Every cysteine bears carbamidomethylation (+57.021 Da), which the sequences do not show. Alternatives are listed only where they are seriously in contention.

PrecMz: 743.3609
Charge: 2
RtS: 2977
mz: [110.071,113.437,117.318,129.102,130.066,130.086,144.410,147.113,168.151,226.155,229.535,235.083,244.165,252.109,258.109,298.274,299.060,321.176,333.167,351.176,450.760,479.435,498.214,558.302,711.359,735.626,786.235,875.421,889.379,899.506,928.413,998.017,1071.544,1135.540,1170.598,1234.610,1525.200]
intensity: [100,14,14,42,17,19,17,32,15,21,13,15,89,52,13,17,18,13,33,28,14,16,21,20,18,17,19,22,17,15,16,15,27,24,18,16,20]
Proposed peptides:
1. HNVM[Oxidation]ISTEWGAPK [0.99]
Mods: oxidation on M4
Formula: C65H100N18O20S
Theoretical neutral mass: 1484.7082 Da
Precursor mass error: -0.6 ppm
Bonds covered: 7 of 12
Taxon: Sparus aurata
Order taken from the database: H1-N2, S6-E8, W9-A11
Fragment assignments: H immonium = 110.071 | y1-H2O+ = 129.102 | y1-NH3+ = 130.086 | y1+ = 147.113 | y2-H2O+ = 226.155 | b2-NH3+ = 235.083 | y2+ = 244.165 | b2+ = 252.109 | b3-H2O+ = 333.167 | b3+ = 351.176 | b4+ = 498.214 | y5+ = 558.302 | p-CH4SO++ = 711.359 | y8+ = 875.421 | b8+ = 928.413 | y10-CH4SO+ = 1071.544 | y10+ = 1135.540 | y11+ = 1234.610

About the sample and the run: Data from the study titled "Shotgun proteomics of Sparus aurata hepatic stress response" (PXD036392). Sample from Sparus aurata. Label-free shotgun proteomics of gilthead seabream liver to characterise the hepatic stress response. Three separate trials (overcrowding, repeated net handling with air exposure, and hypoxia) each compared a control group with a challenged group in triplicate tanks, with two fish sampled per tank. Experimental condition: material: liver; trial: overcrowding; time: 54 days. Digestion protease: trypsin. Which instrument? Q Exactive.